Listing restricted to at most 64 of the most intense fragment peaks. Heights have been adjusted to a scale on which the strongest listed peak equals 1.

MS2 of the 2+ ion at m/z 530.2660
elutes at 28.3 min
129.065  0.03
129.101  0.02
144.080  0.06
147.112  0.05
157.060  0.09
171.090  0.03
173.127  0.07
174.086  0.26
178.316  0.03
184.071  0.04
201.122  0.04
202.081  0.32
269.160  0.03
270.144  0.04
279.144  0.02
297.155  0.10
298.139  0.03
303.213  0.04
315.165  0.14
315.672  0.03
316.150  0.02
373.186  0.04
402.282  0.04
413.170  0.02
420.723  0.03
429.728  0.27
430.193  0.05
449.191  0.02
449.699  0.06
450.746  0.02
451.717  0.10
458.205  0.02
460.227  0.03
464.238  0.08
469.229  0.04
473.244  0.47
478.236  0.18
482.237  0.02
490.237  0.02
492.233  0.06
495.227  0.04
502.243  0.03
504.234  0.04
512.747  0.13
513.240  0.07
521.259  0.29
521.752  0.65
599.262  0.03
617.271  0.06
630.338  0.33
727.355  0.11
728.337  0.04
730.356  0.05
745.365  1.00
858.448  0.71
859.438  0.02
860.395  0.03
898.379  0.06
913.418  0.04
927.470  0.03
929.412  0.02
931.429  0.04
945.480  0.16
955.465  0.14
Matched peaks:
y1 +K	147.112
y2 +R	303.213
y3 +V	402.282
y4 +C[Nethylmaleimide]	630.338
y4^2+	315.672
y5 +D	745.365
y5^2+	373.186
y6 +L	858.448
y6^2+	429.728
y7 +S	945.480
y7^2+	473.244
b2 +NS	202.081
b3 +L	315.165
b4 +D	430.193
b7 +C[Nethylmaleimide]VR	913.418
y1-H2O	129.101
y5-H2O	727.355
y5-NH3	728.337
y6-H2O^2+	420.723
y7-H2O	927.470
y7-H2O^2+	464.238
b2-H2O	184.071
b3-H2O	297.155
b3-NH3	298.139
b4-NH3	413.170
a2	174.086
parent-H2O^2+	521.259
parent-NH3^2+	521.752
int(SL-CO)	173.127
int(SL)	201.122
int(SLD)	316.150
int(DC[Nethylmaleimide]VR)	599.262
Ranking:
  NSLDC[Nethylmaleimide]VRK | 99%
Precursor error: -0.4 ppm
Intensity explained: 77%
Backbone bonds with an ion: 7 of 7
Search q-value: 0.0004
Observed mass: 1058.517 Da
Stretches of unproven order: none

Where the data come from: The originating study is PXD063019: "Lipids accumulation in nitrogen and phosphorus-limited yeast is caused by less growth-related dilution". The study covers Yarrowia lipolytica and Rhodotorula toruloides. The sample: strain: IFO0880; material: cells; method: label-free data-dependent acquisition, Orbitrap Fusion Lumos. Enzyme used for proteolysis: trypsin. Fragmentation was done with HCD.